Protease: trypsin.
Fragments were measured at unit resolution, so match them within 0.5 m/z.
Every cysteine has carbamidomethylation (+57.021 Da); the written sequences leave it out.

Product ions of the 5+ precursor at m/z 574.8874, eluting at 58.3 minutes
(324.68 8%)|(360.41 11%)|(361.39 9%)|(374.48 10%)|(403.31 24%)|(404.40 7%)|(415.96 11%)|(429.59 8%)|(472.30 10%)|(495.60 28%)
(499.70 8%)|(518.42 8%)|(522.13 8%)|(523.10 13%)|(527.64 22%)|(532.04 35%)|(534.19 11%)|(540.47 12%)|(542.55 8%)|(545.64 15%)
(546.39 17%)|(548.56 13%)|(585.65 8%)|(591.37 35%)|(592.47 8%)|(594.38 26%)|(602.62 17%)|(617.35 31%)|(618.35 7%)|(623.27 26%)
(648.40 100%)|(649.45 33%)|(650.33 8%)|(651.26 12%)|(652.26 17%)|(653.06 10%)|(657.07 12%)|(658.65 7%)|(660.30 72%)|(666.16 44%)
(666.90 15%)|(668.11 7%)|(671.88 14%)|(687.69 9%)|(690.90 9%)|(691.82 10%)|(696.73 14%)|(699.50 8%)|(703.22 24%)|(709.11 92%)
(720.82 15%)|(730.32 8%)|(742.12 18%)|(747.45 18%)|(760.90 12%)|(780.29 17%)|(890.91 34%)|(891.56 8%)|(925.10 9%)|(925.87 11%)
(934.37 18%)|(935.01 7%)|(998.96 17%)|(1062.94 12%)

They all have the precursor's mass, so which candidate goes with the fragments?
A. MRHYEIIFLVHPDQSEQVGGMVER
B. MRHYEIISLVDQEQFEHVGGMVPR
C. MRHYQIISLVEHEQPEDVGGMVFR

MRHYEIIFLVHPDQSEQVGGMVER, option A.

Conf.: 0.99
Ions assigned:
374.48	y7^2
403.31	y3
404.40	y3 M+1
415.96	b6^2
472.30	b7^2
534.19	y4
591.37	y5
592.47	y5 M+1
602.62	b9^2
648.40	y6
649.45	y6 M+1
666.16	b16^3
709.11	b17^3
730.32	y7-NH3
747.45	y7
890.91	y16^2 or b14^2
934.37	b15^2
1062.94	b17^2